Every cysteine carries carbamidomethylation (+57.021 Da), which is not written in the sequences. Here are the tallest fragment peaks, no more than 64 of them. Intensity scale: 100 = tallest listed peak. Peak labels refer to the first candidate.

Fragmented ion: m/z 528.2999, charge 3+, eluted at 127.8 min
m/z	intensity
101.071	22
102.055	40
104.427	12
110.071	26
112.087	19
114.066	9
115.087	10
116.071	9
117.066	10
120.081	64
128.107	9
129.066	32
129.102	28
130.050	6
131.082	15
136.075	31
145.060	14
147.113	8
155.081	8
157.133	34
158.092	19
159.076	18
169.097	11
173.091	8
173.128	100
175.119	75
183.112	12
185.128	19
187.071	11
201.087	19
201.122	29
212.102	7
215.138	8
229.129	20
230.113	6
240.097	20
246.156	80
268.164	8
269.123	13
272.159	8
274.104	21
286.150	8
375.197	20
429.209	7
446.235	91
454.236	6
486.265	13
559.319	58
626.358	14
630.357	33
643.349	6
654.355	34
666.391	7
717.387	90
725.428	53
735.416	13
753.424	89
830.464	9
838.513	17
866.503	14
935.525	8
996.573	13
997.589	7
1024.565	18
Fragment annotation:
m/z 175.119: y1 +R
m/z 246.156: y2 +A
m/z 375.197: y3 +E
m/z 446.235: y4 +A
m/z 559.319: y5 +I
m/z 630.357: y6 +A
m/z 717.387: y7 +S
m/z 830.464: y8 +I
m/z 201.122: b2 +TV
m/z 486.265: b4 +ER
m/z 654.355: b6 +PA
m/z 753.424: b7 +V
m/z 866.503: b8 +I
m/z 158.092: y1-NH3
m/z 229.129: y2-NH3
m/z 429.209: y4-NH3
m/z 183.112: b2-H2O
m/z 735.416: b7-H2O
m/z 935.525: b9-H2O
m/z 173.128: a2
m/z 626.358: a6
m/z 725.428: a7
m/z 838.513: a8
m/z 131.082: int SA-CO
m/z 157.133: int AI-CO
m/z 159.076: int SA
m/z 169.097: int PA
m/z 173.091: int AE-CO
m/z 185.128: int AI
m/z 201.087: int AE
m/z 268.164: int PAV
m/z 272.159: int ISA
m/z 286.150: int ER
m/z 102.055: imm E
m/z 112.087: imm R-NH3
Rank 1: TVERPAVISAIAEAR, very strong
Modifications: none | Precursor mass error: -3.8 ppm | Matched intensity: 72% | Bond coverage: 11 of 14 | From protein: Transcription elongation factor GreA (greA, A0ABR4R8V1) | Species: Bordetella bronchiseptica

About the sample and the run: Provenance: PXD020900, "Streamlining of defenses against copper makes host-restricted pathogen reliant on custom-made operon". Organism(s): Bordetella bronchiseptica. Experimental condition: material: cells; medium: Stainer-Scholte medium. Enzyme: trypsin. The spectra were recorded on Q Exactive.